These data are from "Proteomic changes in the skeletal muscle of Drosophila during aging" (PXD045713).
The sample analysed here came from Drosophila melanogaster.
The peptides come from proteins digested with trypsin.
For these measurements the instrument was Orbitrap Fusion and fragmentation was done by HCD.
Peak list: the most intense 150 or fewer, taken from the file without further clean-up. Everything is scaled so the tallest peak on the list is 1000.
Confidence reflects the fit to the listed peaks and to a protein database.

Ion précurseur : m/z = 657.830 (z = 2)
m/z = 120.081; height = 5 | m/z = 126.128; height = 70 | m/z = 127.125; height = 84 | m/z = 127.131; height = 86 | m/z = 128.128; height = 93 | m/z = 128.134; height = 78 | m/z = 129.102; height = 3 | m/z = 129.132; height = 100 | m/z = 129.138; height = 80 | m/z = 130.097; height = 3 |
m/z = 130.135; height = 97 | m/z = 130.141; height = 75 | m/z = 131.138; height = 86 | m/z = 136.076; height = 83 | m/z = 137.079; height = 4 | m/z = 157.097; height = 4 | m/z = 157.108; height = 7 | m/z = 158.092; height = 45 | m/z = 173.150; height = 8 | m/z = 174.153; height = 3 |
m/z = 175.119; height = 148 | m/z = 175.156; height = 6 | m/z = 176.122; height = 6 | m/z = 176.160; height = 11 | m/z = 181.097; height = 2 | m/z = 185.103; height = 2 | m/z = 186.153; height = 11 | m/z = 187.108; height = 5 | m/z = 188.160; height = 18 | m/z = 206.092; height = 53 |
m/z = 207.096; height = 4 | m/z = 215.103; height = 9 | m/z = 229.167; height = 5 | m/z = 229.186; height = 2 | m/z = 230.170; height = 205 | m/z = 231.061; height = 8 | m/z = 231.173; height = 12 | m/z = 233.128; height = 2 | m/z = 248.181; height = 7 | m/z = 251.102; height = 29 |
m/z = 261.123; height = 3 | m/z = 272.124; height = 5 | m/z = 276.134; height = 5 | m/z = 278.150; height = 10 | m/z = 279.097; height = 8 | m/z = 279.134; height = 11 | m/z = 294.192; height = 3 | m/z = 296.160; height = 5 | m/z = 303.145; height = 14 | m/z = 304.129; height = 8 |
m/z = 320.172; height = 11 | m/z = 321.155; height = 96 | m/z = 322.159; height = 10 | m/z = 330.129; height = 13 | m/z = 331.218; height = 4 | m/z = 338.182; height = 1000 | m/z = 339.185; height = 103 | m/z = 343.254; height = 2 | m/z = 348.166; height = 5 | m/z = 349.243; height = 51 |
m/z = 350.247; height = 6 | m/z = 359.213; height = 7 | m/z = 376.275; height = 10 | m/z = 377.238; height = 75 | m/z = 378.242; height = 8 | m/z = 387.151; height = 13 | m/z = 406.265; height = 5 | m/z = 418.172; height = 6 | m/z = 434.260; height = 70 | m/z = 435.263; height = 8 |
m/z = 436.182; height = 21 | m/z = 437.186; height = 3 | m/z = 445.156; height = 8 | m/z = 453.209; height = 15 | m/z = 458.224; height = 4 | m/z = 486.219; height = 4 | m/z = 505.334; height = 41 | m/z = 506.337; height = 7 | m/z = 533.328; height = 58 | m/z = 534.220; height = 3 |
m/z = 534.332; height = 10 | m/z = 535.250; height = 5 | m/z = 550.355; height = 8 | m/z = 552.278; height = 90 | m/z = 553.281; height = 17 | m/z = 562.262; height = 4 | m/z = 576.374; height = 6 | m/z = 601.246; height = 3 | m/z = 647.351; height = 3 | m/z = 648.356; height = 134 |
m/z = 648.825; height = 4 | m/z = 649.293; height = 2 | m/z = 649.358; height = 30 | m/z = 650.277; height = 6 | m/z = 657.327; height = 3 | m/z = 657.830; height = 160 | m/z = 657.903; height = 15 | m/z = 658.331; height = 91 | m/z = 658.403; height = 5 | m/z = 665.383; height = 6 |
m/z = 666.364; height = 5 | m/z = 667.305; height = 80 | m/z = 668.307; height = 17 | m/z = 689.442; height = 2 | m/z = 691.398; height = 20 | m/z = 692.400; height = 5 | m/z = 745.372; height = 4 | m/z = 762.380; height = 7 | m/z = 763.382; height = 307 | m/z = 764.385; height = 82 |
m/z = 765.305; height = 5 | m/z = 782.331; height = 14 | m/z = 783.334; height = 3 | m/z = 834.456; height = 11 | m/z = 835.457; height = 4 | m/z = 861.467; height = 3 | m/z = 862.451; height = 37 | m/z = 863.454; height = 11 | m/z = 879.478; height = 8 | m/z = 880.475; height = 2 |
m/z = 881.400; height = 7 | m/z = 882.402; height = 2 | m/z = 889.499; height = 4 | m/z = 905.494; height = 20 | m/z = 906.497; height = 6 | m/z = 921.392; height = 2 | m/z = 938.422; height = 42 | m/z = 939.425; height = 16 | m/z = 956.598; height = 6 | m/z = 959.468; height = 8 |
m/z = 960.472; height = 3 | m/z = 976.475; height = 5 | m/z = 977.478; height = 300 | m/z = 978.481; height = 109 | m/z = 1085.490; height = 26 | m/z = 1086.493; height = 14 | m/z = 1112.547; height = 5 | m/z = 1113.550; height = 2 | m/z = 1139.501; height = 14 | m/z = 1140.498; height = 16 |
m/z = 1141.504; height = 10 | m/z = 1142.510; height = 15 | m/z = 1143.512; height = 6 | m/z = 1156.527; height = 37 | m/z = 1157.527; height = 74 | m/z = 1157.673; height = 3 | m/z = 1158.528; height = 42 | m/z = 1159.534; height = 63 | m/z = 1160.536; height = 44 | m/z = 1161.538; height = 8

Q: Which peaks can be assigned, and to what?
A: y1 175.119; y2 338.182; y3 453.209; y4 552.278; y5 667.305; y6 782.331; y7 881.400; y8 938.422; b1 377.238; b2 434.260; b3 533.328; b4 648.356; b5 763.382; b6 862.451; b7 977.478; y1-H2O 157.108; y1-NH3 158.092; y2-H2O 320.172; y2-NH3 321.155; y3-NH3 436.182; y4-NH3 535.250; y5-H2O 649.293; y5-NH3 650.277; y6-NH3 765.305; y8-NH3 921.392; b5-H2O 745.372; b7-H2O 959.468; a1 349.243; a2 406.265; a3 505.334; a6 834.456; parent-H2O 2+ 648.825; parent 2+ 657.830; internal GV-CO 129.102; internal GV 157.097; internal VD-CO 187.108; internal VD 215.103; internal DD 231.061; internal DY-CO 251.102; internal GVD 272.124; internal DY 279.097; internal VDD 330.129; internal GVDD 387.151; internal DDVD 445.156; Imm-F 120.081; Imm-Y 136.076; tag ion 230.170; reporter ion 126.128; reporter ion 127.125; reporter ion 127.131; reporter ion 128.128; reporter ion 128.134; reporter ion 129.132; reporter ion 129.138; reporter ion 130.135; reporter ion 130.141; reporter ion 131.138; Imm-Y isotope 137.079; y1 isotope 176.122; tag ion isotope 231.173; y2-NH3 isotope 322.159; y2 isotope 339.185; a1 isotope 350.247; b1 isotope 378.242; b2 isotope 435.263; y3-NH3 isotope 437.186; a3 isotope 506.337; b3 isotope 534.332; y4 isotope 553.281; b4 isotope 649.358; parent 2+ isotope 658.331; y5 isotope 668.307; b5 isotope 764.385; y6 isotope 783.334; a6 isotope 835.457; b6 isotope 863.454; y7 isotope 882.402; y8 isotope 939.425; b7-H2O isotope 960.472; b7 isotope 978.481

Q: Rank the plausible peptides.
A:
1. (+229.16)-FGVDDVDYR	99%

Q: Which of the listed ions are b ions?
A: b1, b2, b3, b4, b5, b6 and b7.

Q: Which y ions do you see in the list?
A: y1, y2, y3, y4, y5, y6, y7 and y8.

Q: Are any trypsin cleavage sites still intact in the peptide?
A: It has none.

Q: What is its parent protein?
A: Phosphatidylinositol 5-phosphate 4-kinase, isoform A (PIP4K, Q8SXX1), residues 103 to 111.